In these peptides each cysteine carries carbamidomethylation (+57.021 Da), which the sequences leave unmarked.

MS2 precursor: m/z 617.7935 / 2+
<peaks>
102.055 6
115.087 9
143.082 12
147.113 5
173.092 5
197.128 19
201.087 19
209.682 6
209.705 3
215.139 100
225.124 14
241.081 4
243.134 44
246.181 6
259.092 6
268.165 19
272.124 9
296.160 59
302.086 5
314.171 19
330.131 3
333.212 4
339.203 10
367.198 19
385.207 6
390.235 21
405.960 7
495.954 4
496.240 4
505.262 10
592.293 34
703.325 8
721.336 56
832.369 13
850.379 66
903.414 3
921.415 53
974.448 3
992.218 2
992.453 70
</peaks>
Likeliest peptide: ELAAEESDGSVK (confidence 0.99)
PTMs: none | Calculated monoisotopic mass: 1233.5725 Da | Error: -0.0 ppm | Matched intensity: 90% | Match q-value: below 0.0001
Fragment assignments: {"a1": 102.06, "AA-CO internal": 115.09, "AA internal": 143.08, "y1": 147.11, "AE-CO internal": 173.09, "AE internal": 201.09, "a2": 215.14, "b2-H2O": 225.12, "EE-H2O internal": 241.08, "b2": 243.13, "y2": 246.18, "EE internal": 259.09, "AAE internal": 272.12, "b3-H2O": 296.16, "b3": 314.17, "AEE internal": 330.13, "y3": 333.21, "b4-H2O": 367.20, "b4": 385.21, "y4": 390.24, "b5-H2O": 496.24, "y5": 505.26, "y6": 592.29, "y7-H2O": 703.33, "y7": 721.34, "y8-H2O": 832.37, "y8": 850.38, "y9-H2O": 903.41, "y9": 921.42, "y10-H2O": 974.45, "y10": 992.45}

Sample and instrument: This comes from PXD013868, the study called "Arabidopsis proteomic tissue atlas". The sample was sourced from Arabidopsis thaliana. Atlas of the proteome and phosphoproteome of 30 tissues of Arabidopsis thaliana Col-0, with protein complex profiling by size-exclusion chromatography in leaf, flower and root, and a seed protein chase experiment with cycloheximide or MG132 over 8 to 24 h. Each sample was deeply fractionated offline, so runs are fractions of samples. Experimental condition: strain: Columbia-0; genotype: wild type. Cleavage enzyme: trypsin. MS instrument: Q Exactive HF | fragmentation: HCD.